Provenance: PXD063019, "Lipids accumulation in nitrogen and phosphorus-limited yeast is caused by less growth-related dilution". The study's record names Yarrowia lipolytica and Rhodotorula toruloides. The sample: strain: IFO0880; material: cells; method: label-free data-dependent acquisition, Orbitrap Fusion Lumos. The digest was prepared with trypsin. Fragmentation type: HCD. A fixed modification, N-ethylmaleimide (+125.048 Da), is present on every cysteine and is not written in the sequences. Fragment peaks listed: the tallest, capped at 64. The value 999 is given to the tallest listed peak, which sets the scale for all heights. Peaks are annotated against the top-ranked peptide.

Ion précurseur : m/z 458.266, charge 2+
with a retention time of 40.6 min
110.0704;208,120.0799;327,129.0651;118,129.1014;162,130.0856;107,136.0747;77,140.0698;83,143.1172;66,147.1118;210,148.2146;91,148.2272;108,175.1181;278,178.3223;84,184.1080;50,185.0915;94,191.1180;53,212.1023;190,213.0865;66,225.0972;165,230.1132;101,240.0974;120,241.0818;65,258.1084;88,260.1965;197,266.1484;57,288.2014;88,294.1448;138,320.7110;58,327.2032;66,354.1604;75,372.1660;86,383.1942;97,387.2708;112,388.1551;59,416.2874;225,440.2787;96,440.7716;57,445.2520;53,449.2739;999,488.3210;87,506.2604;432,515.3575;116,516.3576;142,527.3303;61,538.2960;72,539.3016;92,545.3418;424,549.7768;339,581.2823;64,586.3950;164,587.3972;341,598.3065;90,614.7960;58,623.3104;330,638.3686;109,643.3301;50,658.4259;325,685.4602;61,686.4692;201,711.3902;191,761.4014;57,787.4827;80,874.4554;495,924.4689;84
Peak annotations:
y1: 175.1181
y2: 288.2014
y3: 387.2708
y4: 488.3210
y5: 545.3418
y6: 658.4259
b2: 258.1084
y5-18: 527.3303
y6-18^2+: 320.7110
b2-18: 240.0974
b2-17: 241.0818
b3-17: 354.1604
a2: 230.1132
Proposed peptides:
* QELGTVLR (very strong, 99%)
Elemental formula: C39H70N12O13
Calculated mass: 914.5185 Da
Bonds covered: 6 of 7
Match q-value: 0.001
Measured neutral mass: 914.517 Da